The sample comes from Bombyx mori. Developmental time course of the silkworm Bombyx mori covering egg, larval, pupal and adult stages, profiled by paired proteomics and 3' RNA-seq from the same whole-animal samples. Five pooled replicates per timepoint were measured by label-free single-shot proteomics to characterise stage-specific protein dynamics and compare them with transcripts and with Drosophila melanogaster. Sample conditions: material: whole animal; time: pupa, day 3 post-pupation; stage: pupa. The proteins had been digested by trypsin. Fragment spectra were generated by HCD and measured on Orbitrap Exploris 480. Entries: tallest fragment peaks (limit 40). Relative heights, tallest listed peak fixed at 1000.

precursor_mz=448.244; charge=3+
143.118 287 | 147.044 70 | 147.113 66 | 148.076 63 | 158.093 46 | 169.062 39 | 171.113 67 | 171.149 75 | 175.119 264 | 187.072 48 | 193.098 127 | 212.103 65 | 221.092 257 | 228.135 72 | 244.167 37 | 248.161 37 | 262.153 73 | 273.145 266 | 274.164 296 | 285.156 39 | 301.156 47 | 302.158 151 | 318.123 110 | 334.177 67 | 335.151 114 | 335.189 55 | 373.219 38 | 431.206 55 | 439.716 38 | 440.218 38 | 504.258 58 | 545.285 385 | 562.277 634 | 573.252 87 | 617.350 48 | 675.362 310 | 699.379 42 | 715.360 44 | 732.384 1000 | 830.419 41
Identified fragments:
* 143.12 = a2
* 147.11 = y1
* 171.11 = b2
* 228.14 = b3
* 248.16 = y2
* 335.19 = y3
* 439.72 = b9-NH3^2+
* 440.22 = b9-NH3^2+ isotope
* 699.38 = y6
* 830.42 = y7
Suggested sequence: AVGTALMHNISTK (confidence 0.99)
Modifications: none
Molecular formula: C57H99N17O18S
Calculated monoisotopic mass: 1341.7075 Da
Share of listed intensity explained: 13%
Bond coverage: 7 of 12
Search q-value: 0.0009
Precursor neutral mass: 1341.710 Da
Order not fixed by the main ion series: A1-V2, T4-L6, H8-I10